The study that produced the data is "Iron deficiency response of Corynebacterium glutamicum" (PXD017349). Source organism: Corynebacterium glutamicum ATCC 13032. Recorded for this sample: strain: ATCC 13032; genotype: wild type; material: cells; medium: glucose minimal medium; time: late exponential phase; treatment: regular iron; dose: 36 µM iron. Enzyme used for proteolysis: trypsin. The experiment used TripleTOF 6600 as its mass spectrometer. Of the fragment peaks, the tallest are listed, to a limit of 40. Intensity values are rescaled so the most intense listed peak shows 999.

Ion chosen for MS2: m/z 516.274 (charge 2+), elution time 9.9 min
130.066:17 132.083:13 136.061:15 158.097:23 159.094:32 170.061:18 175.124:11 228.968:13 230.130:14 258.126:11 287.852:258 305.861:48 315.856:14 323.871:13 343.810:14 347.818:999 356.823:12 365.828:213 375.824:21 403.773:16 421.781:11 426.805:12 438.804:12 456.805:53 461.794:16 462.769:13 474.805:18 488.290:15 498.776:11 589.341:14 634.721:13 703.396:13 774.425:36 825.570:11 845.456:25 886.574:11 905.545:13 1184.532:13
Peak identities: 488.29 y4; 589.34 y5 +T; 703.40 y6 +N; 774.43 y7 +A; 845.46 y8 +A; 258.13 b2 +WA; 230.13 a2; 159.09 immonium W
Best hit: WAANTANKR
Est. probability: 0.90
Other possibilities: n/a
Mods: none | Bond coverage: 5 of 8 | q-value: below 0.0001 | Protein's organism: Corynebacterium glutamicum